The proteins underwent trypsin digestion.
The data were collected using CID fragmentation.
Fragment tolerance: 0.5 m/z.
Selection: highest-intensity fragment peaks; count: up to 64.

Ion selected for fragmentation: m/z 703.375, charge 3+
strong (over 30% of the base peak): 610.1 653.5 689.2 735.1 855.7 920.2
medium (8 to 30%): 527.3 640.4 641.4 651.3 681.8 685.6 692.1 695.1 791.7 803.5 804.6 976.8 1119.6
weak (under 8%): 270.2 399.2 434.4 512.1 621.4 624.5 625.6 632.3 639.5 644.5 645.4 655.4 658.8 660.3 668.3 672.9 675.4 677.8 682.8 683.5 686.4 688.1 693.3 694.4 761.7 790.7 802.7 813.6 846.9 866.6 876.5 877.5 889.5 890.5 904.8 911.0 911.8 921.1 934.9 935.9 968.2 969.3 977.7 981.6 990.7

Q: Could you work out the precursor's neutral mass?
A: (m/z − 1.00728) × 3 = 2107.103 Da.

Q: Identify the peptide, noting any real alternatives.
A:
1) (carb)-LIEQLYSPVRFEESINK 90%

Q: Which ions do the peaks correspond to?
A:
ion	m/z
y12++	735.1
y11++	653.5
y15++	920.2
y14++	855.7
y10++	610.1
y13++	791.7
y16++	976.8
b5+	640.4
b6+	803.5
b4+	527.3
y16+++	651.3
b11++	695.1
b6+ isotope	804.6
b5+ isotope	641.4
b7+	890.5
b16++	981.6
b2+	270.2
b3+	399.2

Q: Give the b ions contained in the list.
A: b2, b3, b4, b5, b6, b7, b11 and b16.

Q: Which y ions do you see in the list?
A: y10, y11, y12, y13, y14, y15 and y16.

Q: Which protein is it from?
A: Malonyl CoA-acyl carrier protein transacylase (fabD, P71019), residues 247 to 263.